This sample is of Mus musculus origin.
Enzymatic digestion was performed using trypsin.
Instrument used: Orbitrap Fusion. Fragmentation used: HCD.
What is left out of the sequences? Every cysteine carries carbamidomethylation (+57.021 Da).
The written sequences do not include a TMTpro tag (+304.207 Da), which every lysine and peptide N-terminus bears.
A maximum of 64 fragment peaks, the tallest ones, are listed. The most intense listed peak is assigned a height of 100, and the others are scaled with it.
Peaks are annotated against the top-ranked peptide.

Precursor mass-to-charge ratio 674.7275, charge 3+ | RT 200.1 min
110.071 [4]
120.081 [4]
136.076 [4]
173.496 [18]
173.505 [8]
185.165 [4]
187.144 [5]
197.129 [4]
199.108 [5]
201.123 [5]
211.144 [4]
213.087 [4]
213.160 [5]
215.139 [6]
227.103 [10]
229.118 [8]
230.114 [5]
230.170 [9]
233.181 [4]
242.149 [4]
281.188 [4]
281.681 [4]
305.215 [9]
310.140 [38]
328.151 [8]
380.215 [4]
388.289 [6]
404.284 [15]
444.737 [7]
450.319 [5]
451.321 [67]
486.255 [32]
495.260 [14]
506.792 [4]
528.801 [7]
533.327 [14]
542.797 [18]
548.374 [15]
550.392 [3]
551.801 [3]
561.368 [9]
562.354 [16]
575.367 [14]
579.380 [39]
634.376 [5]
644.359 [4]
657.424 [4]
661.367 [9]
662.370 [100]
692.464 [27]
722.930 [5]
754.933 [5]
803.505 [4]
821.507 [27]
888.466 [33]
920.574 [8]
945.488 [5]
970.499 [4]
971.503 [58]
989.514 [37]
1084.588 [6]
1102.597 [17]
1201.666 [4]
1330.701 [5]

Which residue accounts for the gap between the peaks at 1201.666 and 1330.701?
Here the gap is 129.035, a match for glutamate (E) with its residue mass of 129.043.

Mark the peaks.
y1 451.32 | y2 579.38 | y3 692.46 | y4 821.51 | y5 920.57 | b1 404.28 | b2 533.33 | b3 662.37 | b5 888.47 | b6 989.51 | b7 1102.60 | b8 1201.67 | b9 1330.70 | y2-H2O 561.37 | y2-NH3 562.35 | y2-NH3++ 281.68 | y4-H2O 803.51 | b3-H2O 644.36 | b6-H2O 971.50 | b7-H2O 1084.59 | a3 634.38 | LV-CO internal 185.17 | TL-CO internal 187.14 | TL-H2O internal 197.13 | EP-CO internal 199.11 | VE-CO internal 201.12 | LV internal 213.16 | TL internal 215.14 | EP internal 227.10 | VE internal 229.12 | LQ internal 242.15 | PET-H2O internal 310.14 | PET internal 328.15 | intact tag 305.22

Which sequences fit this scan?
VEEPETLVELQK (prob. 99%)

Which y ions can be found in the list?
y1, y2, y3, y4 and y5.

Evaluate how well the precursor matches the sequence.
Calculated m/z 674.7253 implies an error of +3.2 ppm.

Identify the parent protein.
ATP synthase mitochondrial F1 complex assembly factor 2 (Atpaf2, Q91YY4), residues 144 to 155.